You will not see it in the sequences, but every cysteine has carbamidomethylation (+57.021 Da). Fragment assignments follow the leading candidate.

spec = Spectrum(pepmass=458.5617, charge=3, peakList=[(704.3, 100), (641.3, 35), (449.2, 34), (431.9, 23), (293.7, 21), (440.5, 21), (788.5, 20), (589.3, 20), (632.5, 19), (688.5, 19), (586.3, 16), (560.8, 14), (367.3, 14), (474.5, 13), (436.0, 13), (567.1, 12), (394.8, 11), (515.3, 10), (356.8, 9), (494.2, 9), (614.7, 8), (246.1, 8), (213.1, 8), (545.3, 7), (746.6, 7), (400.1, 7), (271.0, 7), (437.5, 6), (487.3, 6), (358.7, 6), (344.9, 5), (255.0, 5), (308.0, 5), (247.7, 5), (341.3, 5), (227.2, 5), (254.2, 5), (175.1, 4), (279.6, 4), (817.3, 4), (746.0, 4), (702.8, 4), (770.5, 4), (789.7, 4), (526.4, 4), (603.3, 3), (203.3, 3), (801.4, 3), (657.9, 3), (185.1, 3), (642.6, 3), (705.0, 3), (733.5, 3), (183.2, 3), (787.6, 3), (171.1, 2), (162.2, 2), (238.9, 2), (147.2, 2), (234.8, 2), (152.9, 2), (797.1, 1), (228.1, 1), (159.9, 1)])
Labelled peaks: 641.3 y5, 431.9 b7-H2O++, 293.7 b5++, 788.5 y6, 586.3 b5, 560.8 y9++, 367.3 b6++, 394.8 y6++, 515.3 b4, 494.2 y4, 254.2 b2, 733.5 b6, 147.2 y1
Leading candidate: RPM[Oxidation]NAFM[Oxidation]IFSK
Match confidence: 99%
Chemical formula: C61H96N16O16S2; Calculated mass: 1372.6632 Da; Matched intensity: 30%; Bonds covered: 6 of 10; Source protein: Protein capicua homolog (CIC, Q96RK0); Protein positions: 1111-1121; Taxon: Homo sapiens; Neutral mass: 1372.663 Da

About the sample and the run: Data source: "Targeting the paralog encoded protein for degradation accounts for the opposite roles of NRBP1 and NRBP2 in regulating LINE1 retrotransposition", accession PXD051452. The sample originates from Homo sapiens. Protease used: trypsin. Fragment m/z values are accurate only to about 0.5.